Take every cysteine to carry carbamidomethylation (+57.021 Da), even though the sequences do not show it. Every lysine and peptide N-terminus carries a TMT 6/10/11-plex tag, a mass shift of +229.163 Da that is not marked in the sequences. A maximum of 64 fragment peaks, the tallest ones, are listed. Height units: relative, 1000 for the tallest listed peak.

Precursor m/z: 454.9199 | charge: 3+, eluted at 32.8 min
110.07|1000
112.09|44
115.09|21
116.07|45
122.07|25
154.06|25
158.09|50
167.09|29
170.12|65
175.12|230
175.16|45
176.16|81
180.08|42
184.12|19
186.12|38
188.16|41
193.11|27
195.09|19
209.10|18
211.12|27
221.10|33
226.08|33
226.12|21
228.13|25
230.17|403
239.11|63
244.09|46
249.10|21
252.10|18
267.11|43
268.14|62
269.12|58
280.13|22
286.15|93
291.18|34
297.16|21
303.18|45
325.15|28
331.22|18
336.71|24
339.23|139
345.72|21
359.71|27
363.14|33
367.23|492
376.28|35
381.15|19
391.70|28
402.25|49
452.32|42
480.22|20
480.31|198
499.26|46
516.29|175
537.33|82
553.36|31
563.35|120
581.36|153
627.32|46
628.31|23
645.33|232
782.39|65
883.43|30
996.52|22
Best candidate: HLTHENVQR - secure, 99%
Theoretical neutral mass: 1361.7367 Da; Explained intensity: 82%; Protein's organism: Homo sapiens
Peak labels:
175.12,y1
303.18,y2
402.25,y3
516.29,y4
645.33,y5
782.39,y6
391.70,y6 2+
883.43,y7
996.52,y8
367.23,b1
184.12,b1 2+
480.31,b2
581.36,b3
291.18,b3 2+
359.71,b4 2+
158.09,y1-NH3
286.15,y2-NH3
499.26,y4-NH3
627.32,y5-H2O
628.31,y5-NH3
563.35,b3-H2O
339.23,a1
452.32,a2
553.36,a3
211.12,TH-CO internal
221.10,TH-H2O internal
226.08,EN-H2O internal
228.13,VQ internal
239.11,TH internal
244.09,EN internal
249.10,HE-H2O internal
267.11,HE internal
363.14,HEN-H2O internal
381.15,HEN internal
480.22,HENV internal
110.07,H immonium
112.09,R-NH3 immonium
230.17,tag ion

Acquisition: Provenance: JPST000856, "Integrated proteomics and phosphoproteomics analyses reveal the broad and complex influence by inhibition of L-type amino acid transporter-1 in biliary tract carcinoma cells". Sample species: Homo sapiens. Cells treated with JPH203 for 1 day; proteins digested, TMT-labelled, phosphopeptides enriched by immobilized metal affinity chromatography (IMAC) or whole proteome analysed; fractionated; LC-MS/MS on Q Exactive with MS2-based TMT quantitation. Recorded for this sample: strain: KKU-213; material: biliary tract cancer cells; extract: whole proteome. Enzyme used for proteolysis: trypsin. Instrument for these spectra: Q Exactive.